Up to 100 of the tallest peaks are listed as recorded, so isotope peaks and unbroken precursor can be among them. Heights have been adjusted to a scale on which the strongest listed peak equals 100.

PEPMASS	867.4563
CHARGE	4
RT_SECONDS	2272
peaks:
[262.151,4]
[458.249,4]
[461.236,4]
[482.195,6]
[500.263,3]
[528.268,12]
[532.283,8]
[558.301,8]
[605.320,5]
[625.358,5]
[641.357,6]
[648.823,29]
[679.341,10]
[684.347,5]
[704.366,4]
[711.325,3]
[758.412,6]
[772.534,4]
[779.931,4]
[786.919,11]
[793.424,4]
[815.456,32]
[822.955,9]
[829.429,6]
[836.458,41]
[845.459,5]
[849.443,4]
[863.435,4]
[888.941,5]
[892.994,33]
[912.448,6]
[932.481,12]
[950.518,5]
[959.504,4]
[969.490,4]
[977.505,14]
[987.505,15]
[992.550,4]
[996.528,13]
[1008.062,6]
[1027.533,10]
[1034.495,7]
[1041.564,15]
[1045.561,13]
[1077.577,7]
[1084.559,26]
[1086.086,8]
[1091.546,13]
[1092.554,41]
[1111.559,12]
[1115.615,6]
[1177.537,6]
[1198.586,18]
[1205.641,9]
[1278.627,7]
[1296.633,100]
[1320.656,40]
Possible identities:
#1 IGYGGRPQSAKPVFNVILDSAPDGPDPLSEELK | fairly high
Matched intensity: 53%
Cleavages seen: 12 of 32
Precursor neutral mass: 3465.796 Da
Stretches of unproven order: I1-Q8, S9-A10, P12-N15, L18-S20, P22-D23, P25-D26, P27-L28, S29-K33
Peaks accounted for: y5 (605.320), y7 (815.456), y9 (1027.533), y10 (1084.559), y12 (1296.633), y12^2 (648.823), y13^2 (684.347), b8 (829.429), b10 (987.505), b11 (1115.615), b11^2 (558.301), b15^2 (786.919), b16^2 (836.458), b17^2 (892.994), b21^2 (1086.086), y4-H2O (500.263), y12-H2O (1278.627), b10-H2O (969.490), b20-H2O^2 (1041.564), b21-NH3^2 (1077.577)

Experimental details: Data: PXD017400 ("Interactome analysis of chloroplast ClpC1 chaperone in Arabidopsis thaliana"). Material from Arabidopsis thaliana was analysed. Sample details: material: rosette leaf, StrepTactin affinity eluate. For digestion, trypsin was used. The instrument was Q Exactive.